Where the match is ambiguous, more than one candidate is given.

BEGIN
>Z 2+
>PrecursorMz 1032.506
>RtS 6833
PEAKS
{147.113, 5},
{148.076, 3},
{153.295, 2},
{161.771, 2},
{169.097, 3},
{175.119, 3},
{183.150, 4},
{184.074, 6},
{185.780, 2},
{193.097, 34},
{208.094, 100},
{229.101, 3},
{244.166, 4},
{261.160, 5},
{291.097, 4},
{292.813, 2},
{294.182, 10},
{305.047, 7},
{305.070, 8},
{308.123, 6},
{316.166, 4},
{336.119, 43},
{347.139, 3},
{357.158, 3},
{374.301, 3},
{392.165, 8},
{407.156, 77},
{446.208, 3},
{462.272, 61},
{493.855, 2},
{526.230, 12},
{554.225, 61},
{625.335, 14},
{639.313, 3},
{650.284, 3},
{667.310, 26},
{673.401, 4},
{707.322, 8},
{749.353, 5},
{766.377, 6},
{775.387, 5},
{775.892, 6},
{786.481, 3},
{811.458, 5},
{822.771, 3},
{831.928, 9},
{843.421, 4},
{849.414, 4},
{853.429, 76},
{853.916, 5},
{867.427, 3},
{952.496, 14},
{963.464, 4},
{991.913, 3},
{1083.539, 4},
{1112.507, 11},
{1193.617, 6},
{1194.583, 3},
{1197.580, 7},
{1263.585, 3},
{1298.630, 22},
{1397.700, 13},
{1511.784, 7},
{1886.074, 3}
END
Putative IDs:
1. (+57.02)-YDAFLVTNMVPMYPAFK	favoured, 70%
2. anything else	outside chance, 30%
Neutral mass: 2062.997 Da
Peak labels: 147.113 = y1+, 169.097 = PA internal, 193.097 = a1+, 229.101 = PM internal, 261.160 = FL internal, 294.182 = y2+, 308.123 = a2+, 316.166 = PAF internal, 336.119 = b2+, 347.139 = TNM internal, 392.165 = PMY internal, 407.156 = b3+, 446.208 = VTNM internal, 462.272 = y4+, 526.230 = a4+, 554.225 = b4+, 625.335 = y5+, 639.313 = a5+, 667.310 = b5+, 707.322 = PMYPAF internal, 766.377 = b6+, 849.414 = b7-H2O+, 853.429 = y7+, 867.427 = b7+, 952.496 = y8+, 963.464 = b8-H2O+, 1083.539 = y9+, 1112.507 = b9+, 1197.580 = y10+, 1298.630 = y11+, 1397.700 = y12+

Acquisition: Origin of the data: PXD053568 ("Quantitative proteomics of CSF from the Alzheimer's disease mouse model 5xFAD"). The sample analysed here came from Mus musculus. The study tests how amyloid pathology in the 5xFAD Alzheimer's disease mouse model changes the cerebrospinal fluid proteome, using an improved CSF collection method. CSF from 7-month-old 5xFAD mice and wild-type littermates (n = 5 each) was analysed by label-free LC-MS/MS with both data-dependent and data-independent acquisition. Protease for the digest: trypsin. Fragmentation: HCD; instrument: Q Exactive HF.